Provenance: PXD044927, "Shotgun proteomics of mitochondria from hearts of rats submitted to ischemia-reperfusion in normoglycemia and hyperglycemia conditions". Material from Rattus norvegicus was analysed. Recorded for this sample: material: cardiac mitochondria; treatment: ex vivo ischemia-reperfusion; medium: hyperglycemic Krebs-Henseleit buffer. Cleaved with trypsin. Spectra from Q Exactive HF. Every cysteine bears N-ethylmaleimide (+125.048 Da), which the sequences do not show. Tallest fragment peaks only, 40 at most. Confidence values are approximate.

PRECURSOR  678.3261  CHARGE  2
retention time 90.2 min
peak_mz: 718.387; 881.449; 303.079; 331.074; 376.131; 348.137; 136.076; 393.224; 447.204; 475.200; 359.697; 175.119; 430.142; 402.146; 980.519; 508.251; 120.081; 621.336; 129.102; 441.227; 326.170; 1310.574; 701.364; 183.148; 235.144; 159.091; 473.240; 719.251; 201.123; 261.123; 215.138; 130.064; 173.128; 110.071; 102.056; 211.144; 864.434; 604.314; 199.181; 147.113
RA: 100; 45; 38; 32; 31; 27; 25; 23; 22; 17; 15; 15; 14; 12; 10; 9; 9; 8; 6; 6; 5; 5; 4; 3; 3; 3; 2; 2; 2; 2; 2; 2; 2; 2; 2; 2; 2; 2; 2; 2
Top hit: CFVYPLDFAR 0.99
Modifications: only the fixed ones
Elemental formula: C65H90N14O16S
Mass error: -0.3 ppm
Explained intensity: 74%
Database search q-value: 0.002
Precursor neutral mass: 1354.638 Da
Order taken from the database: C1-F2, F8-A9
Marked peaks: 175.119 = y1 | 393.224 = y3 | 508.251 = y4 | 621.336 = y5 | 718.387 = y6 | 359.697 = y6++ | 881.449 = y7 | 441.227 = y7++ | 980.519 = y8 | 376.131 = b2 | 475.200 = b3 | 604.314 = y5-NH3 | 701.364 = y6-NH3 | 348.137 = a2 | 447.204 = a3 | 183.148 = internal PL-CO | 211.144 = internal PL | 261.123 = internal YP | 326.170 = internal PLD | 473.240 = internal PLDF | 120.081 = F immonium | 136.076 = Y immonium